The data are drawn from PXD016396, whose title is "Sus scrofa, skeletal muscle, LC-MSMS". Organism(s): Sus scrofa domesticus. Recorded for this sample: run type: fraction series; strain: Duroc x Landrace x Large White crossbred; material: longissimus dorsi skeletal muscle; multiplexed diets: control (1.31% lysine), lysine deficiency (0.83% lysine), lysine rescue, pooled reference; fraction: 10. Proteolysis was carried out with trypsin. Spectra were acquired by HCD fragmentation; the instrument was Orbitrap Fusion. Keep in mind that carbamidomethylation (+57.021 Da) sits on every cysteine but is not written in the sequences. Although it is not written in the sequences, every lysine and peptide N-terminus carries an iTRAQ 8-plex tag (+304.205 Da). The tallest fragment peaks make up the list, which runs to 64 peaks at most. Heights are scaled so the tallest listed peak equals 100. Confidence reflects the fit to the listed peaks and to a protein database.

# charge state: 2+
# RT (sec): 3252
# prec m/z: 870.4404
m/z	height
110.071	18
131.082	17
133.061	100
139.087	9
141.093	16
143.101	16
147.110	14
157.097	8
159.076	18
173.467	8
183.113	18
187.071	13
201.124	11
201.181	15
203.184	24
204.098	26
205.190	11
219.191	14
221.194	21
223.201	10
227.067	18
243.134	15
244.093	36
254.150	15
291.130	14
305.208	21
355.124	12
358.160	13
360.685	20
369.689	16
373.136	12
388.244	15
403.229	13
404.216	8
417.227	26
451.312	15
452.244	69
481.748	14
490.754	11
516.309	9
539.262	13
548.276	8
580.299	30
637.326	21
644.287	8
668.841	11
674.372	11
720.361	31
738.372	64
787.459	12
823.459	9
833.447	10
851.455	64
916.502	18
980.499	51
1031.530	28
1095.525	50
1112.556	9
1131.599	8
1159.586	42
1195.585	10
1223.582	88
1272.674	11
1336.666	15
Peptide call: M[Oxidation]QGTLEDQIISAN (near certain, 99%)
Mods: oxidation on M1 | Molecular formula: C65[13C]7H122N19[15N]O27S | Calculated mass: 1738.8714 Da | Matched intensity: 69% | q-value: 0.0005 | Residues whose order the peaks leave open: none
Assignments: {"int. GT-CO": 131.08, "y1": 133.06, "int. GT": 159.08, "int. IS-H2O": 183.11, "y2-NH3": 187.07, "int. IS": 201.12, "y2": 204.10, "int. LE": 243.13, "int. DQ": 244.09, "y3": 291.13, "int. EDQ-H2O": 355.12, "int. LED": 358.16, "int. EDQ": 373.14, "y4": 404.22, "b1": 452.24, "b2-CH4SO": 516.31, "b2": 580.30, "b3": 637.33, "b4-CH4SO": 674.37, "b4-H2O": 720.36, "b4": 738.37, "b5-CH4SO": 787.46, "a5": 823.46, "b5-H2O": 833.45, "b5": 851.46, "b6-CH4SO": 916.50, "b6": 980.50, "b7-CH4SO": 1031.53, "b7": 1095.53, "b8-CH4SO": 1159.59, "a8": 1195.59, "b8": 1223.58, "b9-CH4SO": 1272.67, "b9": 1336.67}